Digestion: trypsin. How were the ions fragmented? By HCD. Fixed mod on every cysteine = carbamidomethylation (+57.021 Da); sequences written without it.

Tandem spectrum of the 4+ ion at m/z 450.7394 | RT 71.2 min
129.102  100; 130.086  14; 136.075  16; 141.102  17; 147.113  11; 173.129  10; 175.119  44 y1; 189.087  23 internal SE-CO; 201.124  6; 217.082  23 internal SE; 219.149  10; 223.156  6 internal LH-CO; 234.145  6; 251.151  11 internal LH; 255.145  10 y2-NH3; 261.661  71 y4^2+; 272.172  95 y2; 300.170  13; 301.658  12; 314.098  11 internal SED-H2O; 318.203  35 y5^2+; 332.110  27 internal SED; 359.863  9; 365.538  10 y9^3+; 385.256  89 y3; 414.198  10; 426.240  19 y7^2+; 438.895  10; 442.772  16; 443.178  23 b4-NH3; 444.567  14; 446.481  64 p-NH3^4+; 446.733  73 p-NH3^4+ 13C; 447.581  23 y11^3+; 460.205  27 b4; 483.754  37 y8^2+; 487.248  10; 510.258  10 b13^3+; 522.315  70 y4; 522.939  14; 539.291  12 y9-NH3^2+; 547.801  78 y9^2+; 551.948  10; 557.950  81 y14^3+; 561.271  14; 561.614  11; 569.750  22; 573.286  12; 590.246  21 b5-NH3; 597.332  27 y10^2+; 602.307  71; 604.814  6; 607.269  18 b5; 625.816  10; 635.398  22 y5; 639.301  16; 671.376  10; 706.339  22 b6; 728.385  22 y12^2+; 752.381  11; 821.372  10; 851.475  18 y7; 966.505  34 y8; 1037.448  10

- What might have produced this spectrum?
  KSEDFVKDSELHLPR, 0.99

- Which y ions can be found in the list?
  y1, y2, y3, y4, y5, y7, y8, y9, y10, y11, y12 and y14.